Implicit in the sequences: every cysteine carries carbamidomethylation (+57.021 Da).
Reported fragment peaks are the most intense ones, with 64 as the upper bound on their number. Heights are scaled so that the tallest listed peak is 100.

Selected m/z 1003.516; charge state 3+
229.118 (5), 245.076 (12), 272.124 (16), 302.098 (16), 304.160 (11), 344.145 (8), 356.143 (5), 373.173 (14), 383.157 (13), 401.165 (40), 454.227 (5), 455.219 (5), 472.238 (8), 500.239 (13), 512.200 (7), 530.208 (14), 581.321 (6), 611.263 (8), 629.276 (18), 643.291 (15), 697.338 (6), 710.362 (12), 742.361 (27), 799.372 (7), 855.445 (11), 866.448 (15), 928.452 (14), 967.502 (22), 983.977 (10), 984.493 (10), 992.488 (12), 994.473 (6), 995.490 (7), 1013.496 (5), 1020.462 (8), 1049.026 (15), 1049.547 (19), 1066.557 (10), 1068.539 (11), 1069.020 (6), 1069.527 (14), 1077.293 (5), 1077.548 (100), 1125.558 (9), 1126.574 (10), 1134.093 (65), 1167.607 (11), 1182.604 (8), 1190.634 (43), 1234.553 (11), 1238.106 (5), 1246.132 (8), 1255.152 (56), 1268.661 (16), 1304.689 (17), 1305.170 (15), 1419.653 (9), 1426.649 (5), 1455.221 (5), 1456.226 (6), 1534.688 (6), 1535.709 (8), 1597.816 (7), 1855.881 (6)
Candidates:
1. VGDEVEIIGLQEENSKTTVTGVEMFRK 0.99
PTMs: none | Chemical formula: C129H214N34O46S | Theoretical neutral mass: 3007.5172 Da | Taxon: Bacillus atrophaeus | Precursor neutral mass: 3007.526 Da | Order not shown by the fragments: G2-D3, N14-K16, G21-V22, M24-K27
Identified fragments:
mz,ion
229.118,internal-EV
245.076,internal-DE
272.124,b(3)
302.098,internal-GDE
344.145,internal-DEV
373.173,a(4)
383.157,b(4)-H2O
401.165,b(4)
472.238,a(5)
500.239,b(5)
581.321,y(4)
611.263,b(6)-H2O
629.276,b(6)
710.362,y(5)
742.361,b(7)
855.445,b(8)
866.448,y(7)
928.452,y(16)++
967.502,y(8)
983.977,y(17)-NH3++
992.488,y(17)++
1049.026,y(18)++
1049.547,y(9)-NH3
1066.557,y(9)
1068.539,y(19)-H2O++
1069.020,y(19)-NH3++
1069.527,y(19)-NH3++ iso1
1077.548,y(19)++
1125.558,y(20)-NH3++
1134.093,y(20)++
1167.607,y(10)
1190.634,y(21)++
1246.132,y(22)-H2O++
1255.152,y(22)++
1268.661,y(11)
1304.689,y(23)++
1455.221,y(26)++
1597.816,y(14)

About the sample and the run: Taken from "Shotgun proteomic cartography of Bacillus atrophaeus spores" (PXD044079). Sample from Bacillus atrophaeus ATCC 9372. Recorded for this sample: strain: ATCC 9372; material: spores; extract: SDS-PAGE single band, trypsin digest. Proteolysis was carried out with trypsin. For these measurements the instrument was Q Exactive HF.